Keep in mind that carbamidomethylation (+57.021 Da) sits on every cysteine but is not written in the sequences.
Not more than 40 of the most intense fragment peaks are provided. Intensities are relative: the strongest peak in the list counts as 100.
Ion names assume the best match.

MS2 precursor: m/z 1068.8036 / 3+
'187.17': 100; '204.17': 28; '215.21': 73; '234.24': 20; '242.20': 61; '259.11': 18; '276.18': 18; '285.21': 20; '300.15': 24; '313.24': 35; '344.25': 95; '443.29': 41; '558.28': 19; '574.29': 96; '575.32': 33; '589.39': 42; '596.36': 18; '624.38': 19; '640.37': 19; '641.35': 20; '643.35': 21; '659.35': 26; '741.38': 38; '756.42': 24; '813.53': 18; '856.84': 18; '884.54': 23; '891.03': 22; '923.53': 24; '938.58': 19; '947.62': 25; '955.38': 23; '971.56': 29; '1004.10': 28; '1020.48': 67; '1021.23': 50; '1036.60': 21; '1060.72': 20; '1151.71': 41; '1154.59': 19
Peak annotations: -
Peptide: unidentified
Observed mass: 3203.389 Da

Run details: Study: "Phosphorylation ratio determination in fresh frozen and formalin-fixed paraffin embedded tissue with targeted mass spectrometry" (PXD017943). The sample was sourced from Homo sapiens. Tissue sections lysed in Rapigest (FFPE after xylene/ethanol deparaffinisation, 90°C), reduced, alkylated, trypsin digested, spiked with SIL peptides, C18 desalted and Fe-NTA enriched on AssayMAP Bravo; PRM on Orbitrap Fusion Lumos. Sample details: material: fresh frozen brain tissue; clinical group: normal brain. Source instrument: Orbitrap Fusion Lumos. Low-resolution MS/MS; allow 0.5 m/z on fragment masses.